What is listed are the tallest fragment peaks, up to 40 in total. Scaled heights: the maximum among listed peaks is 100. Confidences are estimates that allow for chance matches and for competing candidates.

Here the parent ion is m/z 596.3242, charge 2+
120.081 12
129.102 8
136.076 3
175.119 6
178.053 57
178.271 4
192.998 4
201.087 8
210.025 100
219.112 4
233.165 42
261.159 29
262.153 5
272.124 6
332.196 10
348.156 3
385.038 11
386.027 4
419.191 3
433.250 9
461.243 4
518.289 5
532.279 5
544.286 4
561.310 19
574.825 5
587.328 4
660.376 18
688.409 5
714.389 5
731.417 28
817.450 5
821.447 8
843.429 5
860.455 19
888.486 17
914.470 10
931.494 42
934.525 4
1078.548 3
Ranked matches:
1) LFAEAVQK[+43.0058]SR, probability 90%
Explained intensity: 56% | Bond coverage: 9 of 9 | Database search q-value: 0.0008 | Taxon: Mus musculus | Measured neutral mass: 1190.634 Da
Interpreted peaks: 931.49 y8 | 233.17 a2 | 261.16 b2 | 731.42 y6 | 561.31 y4 | 860.46 y7 | 660.38 y5 | 120.08 imm(F) | 914.47 y8-NH3 | 332.20 b3 | 433.25 y3 | 201.09 AE internal | 272.12 AEA internal | 175.12 y1 | 714.39 y6-NH3 | 532.28 b5 | 262.15 y2 | 843.43 y7-NH3 | 461.24 b4 | 544.29 y4-NH3 | 219.11 FA internal | 587.33 precursor-H2O++ | 348.16 FAE internal | 419.19 FAEA internal | 1078.55 y9

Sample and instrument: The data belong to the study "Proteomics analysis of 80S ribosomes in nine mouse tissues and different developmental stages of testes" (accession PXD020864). Sample: Mus musculus. Conditions of this sample: material: liver; time: adult; extract: 80S ribosome (monosome) proteins. Protease for the digest: trypsin. Instrument: Orbitrap Fusion Lumos, HCD.